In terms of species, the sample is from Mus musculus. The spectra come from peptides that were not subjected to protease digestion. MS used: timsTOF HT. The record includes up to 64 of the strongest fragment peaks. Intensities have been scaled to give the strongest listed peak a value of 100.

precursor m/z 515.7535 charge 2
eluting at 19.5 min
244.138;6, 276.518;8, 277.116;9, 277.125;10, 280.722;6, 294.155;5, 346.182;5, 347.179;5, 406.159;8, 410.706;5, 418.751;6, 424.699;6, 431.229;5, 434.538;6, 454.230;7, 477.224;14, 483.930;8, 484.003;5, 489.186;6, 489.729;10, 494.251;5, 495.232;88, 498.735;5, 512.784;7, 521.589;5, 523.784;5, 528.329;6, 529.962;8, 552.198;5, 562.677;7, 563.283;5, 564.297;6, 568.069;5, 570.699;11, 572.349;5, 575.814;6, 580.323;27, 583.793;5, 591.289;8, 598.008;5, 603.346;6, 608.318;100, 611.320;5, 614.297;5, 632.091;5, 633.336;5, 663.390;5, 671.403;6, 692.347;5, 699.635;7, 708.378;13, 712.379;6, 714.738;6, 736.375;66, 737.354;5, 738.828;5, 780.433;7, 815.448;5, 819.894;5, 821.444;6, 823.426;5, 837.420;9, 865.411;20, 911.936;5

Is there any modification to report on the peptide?
None to report.

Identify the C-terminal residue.
Phenylalanine, F.

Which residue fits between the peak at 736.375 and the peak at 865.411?
The peaks are 129.036 apart, matching glutamate (E) with residue mass 129.043.

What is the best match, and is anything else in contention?
HGVSNLQEF
Confidence in the match: high

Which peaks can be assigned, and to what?
277.116: y2-H2O, 294.155: b3, 406.159: y3-NH3, 424.699: b8-NH3++, 477.224: b5-H2O, 495.232: b5, 580.323: a6, 591.289: b6-NH3, 608.318: b6, 708.378: a7, 736.375: b7, 737.354: y6, 837.420: a8, 865.411: b8

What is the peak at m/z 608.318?
mz=608.318; ion=b6; description=the first 6 residues (HGVSNL), charge 1+

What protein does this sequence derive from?
Adiponectin receptor protein 2 (Adipor2, Q8BQS5), residues 364 to 372.

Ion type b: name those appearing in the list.
b3, b5, b6, b7 and b8.